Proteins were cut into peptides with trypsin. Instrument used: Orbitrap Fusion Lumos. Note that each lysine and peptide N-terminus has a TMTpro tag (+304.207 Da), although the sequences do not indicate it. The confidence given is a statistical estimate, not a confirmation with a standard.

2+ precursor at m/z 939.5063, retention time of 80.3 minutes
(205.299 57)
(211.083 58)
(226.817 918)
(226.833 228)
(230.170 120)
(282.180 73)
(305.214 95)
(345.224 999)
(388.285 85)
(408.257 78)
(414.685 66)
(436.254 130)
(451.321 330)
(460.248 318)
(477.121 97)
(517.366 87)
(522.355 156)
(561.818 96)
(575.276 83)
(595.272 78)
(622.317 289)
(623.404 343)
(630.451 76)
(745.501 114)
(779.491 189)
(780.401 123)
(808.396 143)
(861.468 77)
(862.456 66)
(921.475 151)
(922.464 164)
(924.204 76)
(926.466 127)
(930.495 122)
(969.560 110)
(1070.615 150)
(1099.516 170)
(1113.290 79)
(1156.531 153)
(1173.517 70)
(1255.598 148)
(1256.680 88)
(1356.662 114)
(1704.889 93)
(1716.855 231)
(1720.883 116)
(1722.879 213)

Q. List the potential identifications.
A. MGEWTW(kyn)GVTAK
Probability correct: 0.90

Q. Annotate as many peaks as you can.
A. 305.214 -> tag ion, 408.257 -> a1, 436.254 -> b1, 451.321 -> y1, 522.355 -> y2, 622.317 -> b3, 623.404 -> y3, 779.491 -> y5, 780.401 -> a4, 808.396 -> b4, 930.495 -> parent-H2O 2+, 969.560 -> y6, 1070.615 -> y7, 1099.516 -> b6, 1156.531 -> b7, 1255.598 -> b8, 1256.680 -> y8, 1356.662 -> b9

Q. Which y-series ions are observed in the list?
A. y1, y2, y3, y5, y6, y7 and y8.

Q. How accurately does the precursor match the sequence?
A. Calculation gives m/z 939.5074, hence an error of -1.2 ppm.

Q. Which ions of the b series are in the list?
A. b1, b3, b4, b6, b7, b8 and b9.

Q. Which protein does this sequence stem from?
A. Major outer membrane protein (Bd0427, Q6MQN4), residues 125 to 135.